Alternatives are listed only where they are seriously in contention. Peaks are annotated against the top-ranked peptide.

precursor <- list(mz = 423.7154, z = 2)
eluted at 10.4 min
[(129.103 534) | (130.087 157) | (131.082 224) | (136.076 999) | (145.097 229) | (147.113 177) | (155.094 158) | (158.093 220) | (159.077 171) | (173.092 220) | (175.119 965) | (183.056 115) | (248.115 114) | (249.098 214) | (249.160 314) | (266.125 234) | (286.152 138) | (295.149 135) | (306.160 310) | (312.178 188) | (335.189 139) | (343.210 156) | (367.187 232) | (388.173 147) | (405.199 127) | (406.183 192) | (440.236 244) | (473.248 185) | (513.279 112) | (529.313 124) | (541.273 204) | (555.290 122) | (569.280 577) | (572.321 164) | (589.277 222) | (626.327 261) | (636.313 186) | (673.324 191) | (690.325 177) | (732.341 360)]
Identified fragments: 175.119 is y1 +R; 306.160 is y2 +M; 589.277 is y5 +PGE; 690.325 is y6 +T; 541.273 is b5; 158.093 is y1-NH3; 513.279 is a5
Possible sequences:
#1 RTPGEMR: 99%
Theoretical neutral mass: 845.4178 Da; Intensity explained: 22%; Bonds covered: 4 of 6; Neutral mass: 845.416 Da; Stretches of unproven order: P3-E5

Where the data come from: In terms of species, the sample is from Moorella thermoacetica ATCC 39073. The sample: strain: ATCC 39073. Proteins were proteolysed with trypsin. The peptide ions were fragmented by HCD; the mass spectrometer was Orbitrap Fusion Lumos.